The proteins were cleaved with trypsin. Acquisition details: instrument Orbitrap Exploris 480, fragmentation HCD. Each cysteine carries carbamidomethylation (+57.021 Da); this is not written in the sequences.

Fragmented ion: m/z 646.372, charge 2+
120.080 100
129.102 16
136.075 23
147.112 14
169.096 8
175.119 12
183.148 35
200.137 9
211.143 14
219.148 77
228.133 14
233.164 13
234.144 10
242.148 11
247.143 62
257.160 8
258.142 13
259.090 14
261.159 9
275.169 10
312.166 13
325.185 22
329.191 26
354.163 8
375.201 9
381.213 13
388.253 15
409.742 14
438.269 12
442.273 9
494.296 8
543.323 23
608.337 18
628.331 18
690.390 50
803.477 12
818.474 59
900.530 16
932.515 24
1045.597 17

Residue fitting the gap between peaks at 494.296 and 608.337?
For a gap of 114.041, the match is asparagine (N), with residue mass 114.043.

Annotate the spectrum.
y1 +K 147.112, y2 +S 234.144, y3 +F 381.213, y4 +I 494.296, y5 +N 608.337, y7 +PI 818.474, y7^2 409.742, y8 +N 932.515, y9 +L 1045.597, b2 +VF 247.143, y1-H2O 129.102, a2 219.148, int. PI-CO 183.148, int. LN-CO 200.137, int. PI 211.143, int. LN 228.133, int. FL-CO 233.164, int. FL 261.159, int. LNP 325.185, int. FLN 375.201, int. LNPI 438.269, F immonium 120.080

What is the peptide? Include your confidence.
{"VFLNPINIFSK": "99%"}

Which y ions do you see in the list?
y1, y2, y3, y4, y5, y7, y8 and y9.

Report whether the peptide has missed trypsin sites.
None were missed.

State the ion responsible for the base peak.
The peak at m/z 120.080 is F immonium: the immonium ion of phenylalanine.

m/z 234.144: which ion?
You are looking at y2 at m/z 234.144, which corresponds to the last 2 residues (SK), charge 1+.